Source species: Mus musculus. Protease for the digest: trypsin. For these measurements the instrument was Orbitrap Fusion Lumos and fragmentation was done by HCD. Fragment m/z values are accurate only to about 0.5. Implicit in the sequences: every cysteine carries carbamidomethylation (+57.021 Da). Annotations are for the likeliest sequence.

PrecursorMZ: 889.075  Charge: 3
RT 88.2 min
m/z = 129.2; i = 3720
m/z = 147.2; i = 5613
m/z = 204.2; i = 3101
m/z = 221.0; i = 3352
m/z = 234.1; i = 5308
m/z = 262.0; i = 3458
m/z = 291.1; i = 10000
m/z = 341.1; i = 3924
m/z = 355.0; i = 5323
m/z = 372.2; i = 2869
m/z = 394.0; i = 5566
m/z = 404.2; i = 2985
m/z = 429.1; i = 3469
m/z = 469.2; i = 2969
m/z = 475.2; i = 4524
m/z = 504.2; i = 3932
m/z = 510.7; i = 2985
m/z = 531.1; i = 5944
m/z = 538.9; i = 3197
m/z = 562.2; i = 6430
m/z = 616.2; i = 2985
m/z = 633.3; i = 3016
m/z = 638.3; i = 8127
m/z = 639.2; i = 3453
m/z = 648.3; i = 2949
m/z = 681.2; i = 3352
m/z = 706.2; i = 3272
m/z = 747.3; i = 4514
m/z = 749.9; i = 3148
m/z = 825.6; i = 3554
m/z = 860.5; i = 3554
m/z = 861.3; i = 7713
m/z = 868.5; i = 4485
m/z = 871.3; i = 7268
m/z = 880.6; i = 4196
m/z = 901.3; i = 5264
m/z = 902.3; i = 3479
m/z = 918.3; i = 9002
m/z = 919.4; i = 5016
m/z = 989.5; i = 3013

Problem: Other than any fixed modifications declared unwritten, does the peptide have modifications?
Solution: No, there is none to report.

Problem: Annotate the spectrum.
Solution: 147.2 -> y1+; 291.1 -> y3+; 404.2 -> y4+; 475.2 -> y5+; 562.2 -> y6+; 633.3 -> y7+; 747.3 -> y8+; 861.3 -> y9+; 918.3 -> y10+; 989.5 -> y11+; 880.6 -> y19++; 681.2 -> b5+; 616.2 -> y7-NH3+; 919.4 -> y10+ isotope

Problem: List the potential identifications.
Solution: WSCCSGPATAQSLVGNAGNNASAISGK, 0.99

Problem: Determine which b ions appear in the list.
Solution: b5.

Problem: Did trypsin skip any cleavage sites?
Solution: None.